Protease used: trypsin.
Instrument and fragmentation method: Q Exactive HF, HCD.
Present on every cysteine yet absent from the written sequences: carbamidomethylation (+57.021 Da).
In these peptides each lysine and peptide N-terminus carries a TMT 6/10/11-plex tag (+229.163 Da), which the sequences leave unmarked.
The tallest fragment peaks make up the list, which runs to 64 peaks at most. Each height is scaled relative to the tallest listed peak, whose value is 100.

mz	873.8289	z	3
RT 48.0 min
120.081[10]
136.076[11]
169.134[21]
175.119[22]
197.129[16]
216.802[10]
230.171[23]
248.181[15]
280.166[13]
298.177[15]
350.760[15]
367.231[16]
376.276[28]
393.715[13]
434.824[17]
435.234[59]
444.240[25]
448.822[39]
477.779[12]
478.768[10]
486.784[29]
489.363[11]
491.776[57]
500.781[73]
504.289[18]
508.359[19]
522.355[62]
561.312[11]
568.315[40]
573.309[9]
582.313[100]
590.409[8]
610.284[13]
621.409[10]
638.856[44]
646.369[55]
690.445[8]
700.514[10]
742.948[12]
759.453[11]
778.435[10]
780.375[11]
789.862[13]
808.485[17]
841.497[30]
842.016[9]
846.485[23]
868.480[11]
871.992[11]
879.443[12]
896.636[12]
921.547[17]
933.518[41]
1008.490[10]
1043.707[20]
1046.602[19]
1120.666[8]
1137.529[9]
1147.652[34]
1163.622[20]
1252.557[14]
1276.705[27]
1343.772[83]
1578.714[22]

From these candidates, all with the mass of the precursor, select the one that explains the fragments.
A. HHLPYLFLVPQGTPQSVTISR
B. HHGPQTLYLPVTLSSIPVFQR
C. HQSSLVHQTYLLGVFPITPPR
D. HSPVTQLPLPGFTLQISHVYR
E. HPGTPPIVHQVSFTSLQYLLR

B, which is HHGPQTLYLPVTLSSIPVFQR.

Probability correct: 99%
Identified fragments: imm. F = 120.081 | imm. Y = 136.076 | int PV-CO = 169.134 | y1 = 175.119 | int PV = 197.129 | tag ion = 230.171 | int PVT-H2O = 280.166 | int PVT = 298.177 | b1 = 367.231 | b5++ = 393.715 | b6-H2O++ = 435.234 | b6++ = 444.240 | b7-H2O++ = 491.776 | b7++ = 500.781 | b2 = 504.289 | b3 = 561.312 | b8-H2O++ = 573.309 | b8++ = 582.313 | b9++ = 638.856 | y5 = 646.369 | y6 = 759.453 | b12-H2O++ = 778.435 | y7 = 846.485 | y8 = 933.518 | y9 = 1046.602 | y10 = 1147.652 | b8 = 1163.622 | b9 = 1276.705 | y12 = 1343.772